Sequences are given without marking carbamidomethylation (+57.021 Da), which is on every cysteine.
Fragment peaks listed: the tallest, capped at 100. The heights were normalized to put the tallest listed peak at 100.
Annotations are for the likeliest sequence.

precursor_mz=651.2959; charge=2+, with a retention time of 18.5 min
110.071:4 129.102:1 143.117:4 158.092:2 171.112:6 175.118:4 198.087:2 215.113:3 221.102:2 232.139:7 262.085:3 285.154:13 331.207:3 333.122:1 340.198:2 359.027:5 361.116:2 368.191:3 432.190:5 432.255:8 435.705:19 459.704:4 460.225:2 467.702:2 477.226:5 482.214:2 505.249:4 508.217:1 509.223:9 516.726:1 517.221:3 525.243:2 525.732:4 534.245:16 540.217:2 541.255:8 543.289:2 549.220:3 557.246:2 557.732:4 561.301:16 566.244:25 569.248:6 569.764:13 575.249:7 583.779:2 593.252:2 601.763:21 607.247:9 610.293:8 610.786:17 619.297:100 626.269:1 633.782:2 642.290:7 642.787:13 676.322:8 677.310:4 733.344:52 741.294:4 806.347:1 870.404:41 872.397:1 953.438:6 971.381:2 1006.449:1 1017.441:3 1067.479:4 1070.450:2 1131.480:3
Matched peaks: 110.071 (immonium H), 143.117 (a2), 158.092 (y1-NH3), 171.112 (b2), 175.118 (y1), 215.113 (y2-NH3), 232.139 (y2), 262.085 (int(NM(+15.99))), 285.154 (b3), 331.207 (y3), 333.122 (int(ANM(+15.99))), 368.191 (b4-CH4SO), 432.190 (b4), 432.255 (y4), 435.705 (y8^2), 477.226 (y9-CH4SO^2), 505.249 (b5-CH4SO), 509.223 (y9^2), 534.245 (y10-CH4SO^2), 541.255 (a5), 543.289 (y5-H2O), 557.732 (y10-NH3^2), 561.301 (y5), 566.244 (y10^2), 569.248 (b5), 569.764 (y11-CH4SO^2), 593.252 (y11-NH3^2), 601.763 (y11^2), 619.297 (parent-CH4SO^2), 626.269 (b6), 642.290 (parent-H2O^2), 642.787 (parent-NH3^2), 676.322 (y6), 733.344 (y7), 741.294 (b7), 870.404 (y8), 953.438 (y9-CH4SO), 971.381 (b9), 1006.449 (b10-CH4SO), 1017.441 (y9), 1067.479 (y10-CH4SO), 1070.450 (b10), 1131.480 (y10)
Candidate: VANM(+15.99)HGDETVGR, near certain
Error: -4.4 ppm; Explained intensity: 83%; Backbone bonds with an ion: 11 of 11; Taxon: Homo sapiens; Neutral mass: 1300.577 Da

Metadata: Origin (species): Homo sapiens. The technique used to fragment the peptides was HCD.